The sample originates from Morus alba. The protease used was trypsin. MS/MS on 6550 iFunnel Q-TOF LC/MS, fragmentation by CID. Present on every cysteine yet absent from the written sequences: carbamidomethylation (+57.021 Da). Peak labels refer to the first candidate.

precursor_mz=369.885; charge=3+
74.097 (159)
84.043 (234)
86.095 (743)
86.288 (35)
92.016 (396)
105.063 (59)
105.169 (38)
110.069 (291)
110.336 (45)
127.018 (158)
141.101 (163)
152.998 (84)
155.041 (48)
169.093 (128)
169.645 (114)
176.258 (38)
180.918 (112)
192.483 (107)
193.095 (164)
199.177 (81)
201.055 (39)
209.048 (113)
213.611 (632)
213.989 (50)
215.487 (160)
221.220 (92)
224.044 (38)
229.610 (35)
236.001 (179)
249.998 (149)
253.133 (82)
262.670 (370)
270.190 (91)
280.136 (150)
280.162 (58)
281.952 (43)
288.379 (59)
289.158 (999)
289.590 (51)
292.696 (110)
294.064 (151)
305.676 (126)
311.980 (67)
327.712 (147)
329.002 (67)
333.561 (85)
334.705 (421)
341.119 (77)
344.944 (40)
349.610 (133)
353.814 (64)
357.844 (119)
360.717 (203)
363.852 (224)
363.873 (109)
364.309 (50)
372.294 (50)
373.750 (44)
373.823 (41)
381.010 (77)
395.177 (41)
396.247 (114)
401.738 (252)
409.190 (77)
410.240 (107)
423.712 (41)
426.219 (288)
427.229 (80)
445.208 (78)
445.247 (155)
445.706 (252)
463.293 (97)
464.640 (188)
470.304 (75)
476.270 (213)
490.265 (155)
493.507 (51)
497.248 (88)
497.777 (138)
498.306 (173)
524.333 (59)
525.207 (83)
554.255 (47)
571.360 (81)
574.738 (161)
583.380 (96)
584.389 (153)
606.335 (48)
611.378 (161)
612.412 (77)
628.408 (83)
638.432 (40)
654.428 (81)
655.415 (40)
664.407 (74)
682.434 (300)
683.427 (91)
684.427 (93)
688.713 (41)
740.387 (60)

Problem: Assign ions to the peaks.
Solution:
- E-18 immonium, 84.043
- L/I immonium, 86.095
- H immonium, 110.069
- y4^2+, 213.611
- b2, 270.190
- y3, 289.158
- y6^2+, 305.676
- precursor-18^3+, 363.873
- b7-17^2+, 401.738
- y4-17, 409.190
- b7^2+, 410.240
- y4, 426.219
- a4, 470.304
- y5, 497.248
- y9^2+, 497.777
- b4, 498.306
- b5, 611.378
- a6, 654.428
- b6-18, 664.407
- b6, 682.434

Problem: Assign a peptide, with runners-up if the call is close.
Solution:
1) LRVELAHGGR: 99%

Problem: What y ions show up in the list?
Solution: y3, y4, y5, y6 and y9.

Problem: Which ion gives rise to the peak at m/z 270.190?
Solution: Peak at m/z 270.190, assigned b2: the first 2 residues (LR), charge 1+.

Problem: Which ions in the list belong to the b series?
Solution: b2, b4, b5, b6 and b7.

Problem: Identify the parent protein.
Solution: Pre-mRNA-splicing factor SF2 (L484_006187, W9S4L6, Morus notabilis), residues 75 to 84 (shared; other genes: 2).